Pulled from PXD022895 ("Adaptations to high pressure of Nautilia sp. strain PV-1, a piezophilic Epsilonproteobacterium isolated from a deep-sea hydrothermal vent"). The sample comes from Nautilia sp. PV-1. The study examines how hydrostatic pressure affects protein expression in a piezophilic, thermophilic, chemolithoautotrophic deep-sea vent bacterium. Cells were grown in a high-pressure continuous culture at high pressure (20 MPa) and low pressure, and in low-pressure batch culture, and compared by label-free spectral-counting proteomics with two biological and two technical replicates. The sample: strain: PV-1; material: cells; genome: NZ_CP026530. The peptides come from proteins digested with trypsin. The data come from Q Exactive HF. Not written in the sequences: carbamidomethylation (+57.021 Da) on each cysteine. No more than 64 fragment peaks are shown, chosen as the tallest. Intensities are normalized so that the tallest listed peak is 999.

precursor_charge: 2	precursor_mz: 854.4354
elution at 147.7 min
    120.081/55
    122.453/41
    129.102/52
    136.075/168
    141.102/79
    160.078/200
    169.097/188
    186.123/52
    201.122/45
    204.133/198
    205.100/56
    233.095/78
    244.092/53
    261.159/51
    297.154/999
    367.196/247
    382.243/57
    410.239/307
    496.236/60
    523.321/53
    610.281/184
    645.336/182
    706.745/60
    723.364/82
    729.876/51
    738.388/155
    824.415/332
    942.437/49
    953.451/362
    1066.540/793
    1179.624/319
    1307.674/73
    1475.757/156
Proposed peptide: MTPAQILETLNEYGK, probability 99%
Bond coverage: 11 of 14 | Precursor neutral mass: 1706.856 Da
Fragment matches: int. PAQ at 297.154, y9 at 1066.540, y8 at 953.451, y7 at 824.415, y10 at 1179.624, int. PAQI at 410.239, y3 at 367.196, y2 at 204.133, int. PA at 169.097, y5 at 610.281, y11-18^2+ at 645.336, Y immonium at 136.075, y13 at 1475.757, y13^2+ at 738.388, y6 at 723.364, int. PA-28 at 141.102, b2 at 233.095, y11 at 1307.674, y4 at 496.236, a2 at 205.100, int. NE at 244.092, int. PAQIL at 523.321, y2-18 at 186.123, y1-18 at 129.102, y13-17^2+ at 729.876